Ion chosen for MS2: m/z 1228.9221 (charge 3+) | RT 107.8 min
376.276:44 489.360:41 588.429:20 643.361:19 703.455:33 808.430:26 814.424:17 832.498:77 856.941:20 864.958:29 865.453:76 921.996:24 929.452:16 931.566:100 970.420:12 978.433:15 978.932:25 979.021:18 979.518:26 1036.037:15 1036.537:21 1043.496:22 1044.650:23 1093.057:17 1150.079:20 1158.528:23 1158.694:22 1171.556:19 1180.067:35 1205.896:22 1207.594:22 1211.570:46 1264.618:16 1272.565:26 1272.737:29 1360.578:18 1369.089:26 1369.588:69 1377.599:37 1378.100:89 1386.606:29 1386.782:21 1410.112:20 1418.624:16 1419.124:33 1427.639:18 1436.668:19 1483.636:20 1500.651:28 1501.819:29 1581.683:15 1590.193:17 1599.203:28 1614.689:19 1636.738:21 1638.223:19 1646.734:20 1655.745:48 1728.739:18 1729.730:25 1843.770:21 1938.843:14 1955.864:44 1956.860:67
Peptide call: [+229.1629]-AINDGNDNDNNNNNNINNN[+0.9840]NNNIVEDVLK[+229.1629] - tentative; [+229.1629]-AINDGNDNDNNNNNN[+0.9840]INNNNNNIVEDVLK[+229.1629] - doubtful; [+229.1629]-AINDGNDNDNNNNN[+0.9840]NINNNNNNIVEDVLK[+229.1629] - doubtful; [+229.1629]-AINDGNDNDNNNNNNIN[+0.9840]NNNNNIVEDVLK[+229.1629] - doubtful
The fragments leave the site open.
Taxon: Plasmodium falciparum
Precursor neutral mass: 3683.744 Da
Fragment annotation (top candidate): 376.276 is y_1, 489.360 is y_2, 588.429 is y_3, 643.361 is b_4, 703.455 is y_4, 808.430 is y_12²⁺, 814.424 is b_6, 832.498 is y_5, 856.941 is y_13-NH3²⁺, 865.453 is y_13²⁺, 921.996 is y_14²⁺, 929.452 is b_7, 931.566 is y_6, 979.021 is y_15²⁺, 979.518 is y_15²⁺ isotope, 1036.037 is y_16²⁺, 1036.537 is y_16²⁺ isotope, 1043.496 is b_8, 1044.650 is y_7, 1093.057 is y_17²⁺, 1150.079 is y_18²⁺, 1158.528 is b_9, 1158.694 is y_8, 1272.565 is b_10, 1272.737 is y_9, 1369.588 is b_11-NH3, 1386.606 is b_11, 1386.782 is y_10, 1483.636 is b_12-NH3, 1500.651 is b_12, 1501.819 is y_11, 1614.689 is b_13, 1728.739 is b_14, 1729.730 is b_14 isotope, 1938.843 is b_16-NH3, 1955.864 is b_16, 1956.860 is b_16 isotope

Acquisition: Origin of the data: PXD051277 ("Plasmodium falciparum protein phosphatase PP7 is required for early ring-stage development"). Source species: Plasmodium falciparum 3D7. The proteins were cleaved with trypsin. Acquired on Orbitrap Eclipse with CID.